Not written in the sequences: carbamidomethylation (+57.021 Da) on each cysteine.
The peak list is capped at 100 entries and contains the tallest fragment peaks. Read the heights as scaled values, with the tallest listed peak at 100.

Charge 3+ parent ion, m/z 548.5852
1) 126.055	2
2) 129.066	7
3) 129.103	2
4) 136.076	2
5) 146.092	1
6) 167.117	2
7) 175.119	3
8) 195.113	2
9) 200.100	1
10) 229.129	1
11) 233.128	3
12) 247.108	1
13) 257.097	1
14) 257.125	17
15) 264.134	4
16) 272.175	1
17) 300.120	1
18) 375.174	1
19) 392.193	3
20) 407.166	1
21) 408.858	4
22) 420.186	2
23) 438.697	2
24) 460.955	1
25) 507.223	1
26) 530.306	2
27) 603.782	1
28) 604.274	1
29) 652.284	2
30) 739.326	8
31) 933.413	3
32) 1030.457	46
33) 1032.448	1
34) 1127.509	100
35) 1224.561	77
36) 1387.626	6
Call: GAQYPPPGHSSSSSER (0.99)
Elemental formula: C68H102N22O26
Precursor mass error: +0.1 ppm
Explained intensity: 90%
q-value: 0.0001
Protein's organism: Trichoplusia ni
Stretches of unproven order: G1-A2, P7-G8, S11-E15
Annotation:
1127.51: y11+
1224.56: y12+
1030.46: y10+
257.13: b3+
739.33: y7+
129.07: b2+
1387.63: y13+
175.12: y1+
392.19: a4+
136.08: imm. Y
420.19: b4+
167.12: int(PP-CO)
652.28: y6+
438.70: y8++
195.11: int(PP)
229.13: a3+
604.27: y12-NH3++
507.22: y10-NH3++
603.78: y12-H2O++

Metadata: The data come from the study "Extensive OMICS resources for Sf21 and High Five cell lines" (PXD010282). Organisms in this study: Spodoptera frugiperda and Trichoplusia ni. Conditions of this sample: strain: High Five; material: cells; extract: tryptic peptides, high pH reversed-phase prefractionated; method: MaxQuant Andromeda peak list, HCD FTMS. The proteins were cleaved with trypsin. These are deconvoluted peaks, so an ion of higher charge, the precursor included, can appear at its 1+ m/z.